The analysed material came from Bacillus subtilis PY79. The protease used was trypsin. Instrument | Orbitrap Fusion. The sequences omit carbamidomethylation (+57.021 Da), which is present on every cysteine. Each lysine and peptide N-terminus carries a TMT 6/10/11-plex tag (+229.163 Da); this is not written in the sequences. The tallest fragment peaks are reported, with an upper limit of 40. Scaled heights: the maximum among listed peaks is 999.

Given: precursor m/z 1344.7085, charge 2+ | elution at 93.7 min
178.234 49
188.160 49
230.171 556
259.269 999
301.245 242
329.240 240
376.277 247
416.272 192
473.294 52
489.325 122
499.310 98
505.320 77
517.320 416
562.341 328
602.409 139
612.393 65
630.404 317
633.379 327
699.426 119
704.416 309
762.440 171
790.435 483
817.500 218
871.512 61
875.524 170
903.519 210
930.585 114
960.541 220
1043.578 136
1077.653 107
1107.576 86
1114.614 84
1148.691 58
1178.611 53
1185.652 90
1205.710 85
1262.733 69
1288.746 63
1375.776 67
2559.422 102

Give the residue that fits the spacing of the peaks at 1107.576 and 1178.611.
Subtraction gives 71.035, which matches the residue mass of alanine (A) (71.037).

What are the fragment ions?
230.171 = cleaved tag | 301.245 = a1 | 329.240 = b1 | 376.277 = y1 | 416.272 = b2 | 489.325 = a3 | 499.310 = b3-H2O | 505.320 = y2 | 517.320 = b3 | 562.341 = y3 | 602.409 = a4 | 612.393 = b4-H2O | 630.404 = b4 | 633.379 = y4 | 704.416 = y5 | 762.440 = a5 | 790.435 = b5 | 817.500 = y6 | 875.524 = a6 | 903.519 = b6 | 930.585 = y7 | 960.541 = b7 | 1043.578 = b8-CH4SO | 1077.653 = y8 | 1107.576 = b8 | 1114.614 = b9-CH4SO | 1148.691 = y9 | 1178.611 = b9 | 1185.652 = b10-CH4SO | 1205.710 = y10 | 1288.746 = y11-CH4SO | 1375.776 = y12-CH4SO

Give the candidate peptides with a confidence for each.
VSTICIGM[Oxidation]AASM[Oxidation]GAFLLAAGEK
Match confidence: confident, 99%